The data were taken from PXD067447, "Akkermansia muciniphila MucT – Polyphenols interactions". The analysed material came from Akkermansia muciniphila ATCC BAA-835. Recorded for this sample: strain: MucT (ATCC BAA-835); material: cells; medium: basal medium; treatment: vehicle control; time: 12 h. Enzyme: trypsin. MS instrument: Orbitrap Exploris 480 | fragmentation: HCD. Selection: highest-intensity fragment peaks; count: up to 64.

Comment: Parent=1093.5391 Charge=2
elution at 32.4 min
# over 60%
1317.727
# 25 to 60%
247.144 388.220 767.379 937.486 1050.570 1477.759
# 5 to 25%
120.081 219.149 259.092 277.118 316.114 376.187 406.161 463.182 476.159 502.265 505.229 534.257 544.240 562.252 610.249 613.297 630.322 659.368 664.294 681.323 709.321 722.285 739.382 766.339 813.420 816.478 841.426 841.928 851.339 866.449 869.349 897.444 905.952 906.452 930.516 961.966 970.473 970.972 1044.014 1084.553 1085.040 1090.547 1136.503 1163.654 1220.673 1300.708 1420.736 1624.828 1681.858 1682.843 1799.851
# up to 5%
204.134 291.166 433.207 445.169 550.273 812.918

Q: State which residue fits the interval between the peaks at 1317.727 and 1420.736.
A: The residue mass of cysteine (C) is 103.009, which matches the gap of 103.009.

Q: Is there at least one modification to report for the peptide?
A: No, none.

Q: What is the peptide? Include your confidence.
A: VFEEGFGCPGLIAVHQNPSGK
Confidence: 99%
Other contenders: nothing close

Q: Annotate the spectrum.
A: {"1317.727": "y13", "767.379": "y7", "937.486": "y9", "388.220": "y4", "1477.759": "y15", "247.144": "b2", "1050.570": "y10", "219.149": "a2", "502.265": "y5", "866.449": "y8", "376.187": "b3", "120.081": "imm(F)", "659.368": "y13^2+", "630.322": "y6", "869.349": "b8", "1420.736": "y14", "841.928": "y17^2+ isotope", "277.118": "internal FE", "562.252": "b5", "970.972": "y19^2+ isotope", "406.161": "internal FEE", "841.426": "y17^2+", "906.452": "y18^2+ isotope", "463.182": "internal FEEG", "1681.858": "y17", "905.952": "y18^2+", "681.323": "a6", "505.229": "b4", "970.473": "y19^2+", "316.114": "internal EEG", "1220.673": "y12", "709.321": "b6", "851.339": "b8-H2O", "259.092": "internal EE", "1300.708": "y13-NH3", "739.382": "y15^2+", "613.297": "y6-NH3", "1624.828": "y16", "961.966": "y19-NH3^2+", "813.420": "y16^2+ isotope", "1163.654": "y11", "534.257": "a5", "1136.503": "b11", "766.339": "b7", "897.444": "y18-NH3^2+", "1044.014": "y20^2+", "544.240": "b5-H2O", "204.134": "y2", "812.918": "y16^2+", "291.166": "y3"}

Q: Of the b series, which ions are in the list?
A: b2, b3, b4, b5, b6, b7, b8 and b11.

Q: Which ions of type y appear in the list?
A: y2, y3, y4, y5, y6, y7, y8, y9, y10, y11, y12, y13, y14, y15, y16, y17, y18, y19 and y20.